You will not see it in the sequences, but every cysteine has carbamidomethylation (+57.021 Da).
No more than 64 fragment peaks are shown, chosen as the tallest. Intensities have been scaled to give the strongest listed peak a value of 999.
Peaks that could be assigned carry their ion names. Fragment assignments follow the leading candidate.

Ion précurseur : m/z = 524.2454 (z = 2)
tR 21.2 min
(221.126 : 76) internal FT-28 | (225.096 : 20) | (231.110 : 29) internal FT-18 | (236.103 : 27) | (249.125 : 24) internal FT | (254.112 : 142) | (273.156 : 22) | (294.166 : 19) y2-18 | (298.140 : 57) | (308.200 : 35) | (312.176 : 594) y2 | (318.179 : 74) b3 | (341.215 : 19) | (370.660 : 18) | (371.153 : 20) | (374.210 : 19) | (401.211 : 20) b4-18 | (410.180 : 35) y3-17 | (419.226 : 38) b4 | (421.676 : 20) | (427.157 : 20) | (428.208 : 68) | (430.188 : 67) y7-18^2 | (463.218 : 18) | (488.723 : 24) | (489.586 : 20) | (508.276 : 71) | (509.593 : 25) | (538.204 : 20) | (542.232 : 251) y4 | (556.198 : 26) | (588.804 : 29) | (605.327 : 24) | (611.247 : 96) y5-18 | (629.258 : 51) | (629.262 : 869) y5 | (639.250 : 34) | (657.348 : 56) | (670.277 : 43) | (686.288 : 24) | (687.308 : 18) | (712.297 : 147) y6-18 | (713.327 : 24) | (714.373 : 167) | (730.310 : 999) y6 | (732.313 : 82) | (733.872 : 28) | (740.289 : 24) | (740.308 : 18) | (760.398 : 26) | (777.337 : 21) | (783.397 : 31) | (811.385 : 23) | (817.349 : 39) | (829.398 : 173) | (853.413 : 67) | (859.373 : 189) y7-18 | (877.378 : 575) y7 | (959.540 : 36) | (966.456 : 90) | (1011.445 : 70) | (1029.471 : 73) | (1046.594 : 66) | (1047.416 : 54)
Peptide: GLFTSDDHR (prob. 99%)
Calculated mass: 1046.4781 Da
Bonds covered: 5 of 8
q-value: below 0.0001
Precursor neutral mass: 1046.476 Da

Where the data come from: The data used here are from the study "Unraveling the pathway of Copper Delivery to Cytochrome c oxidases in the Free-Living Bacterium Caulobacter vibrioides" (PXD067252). The sample originates from Caulobacter vibrioides NA1000. The peptides come from proteins digested with trypsin. For these measurements the instrument was timsTOF Pro.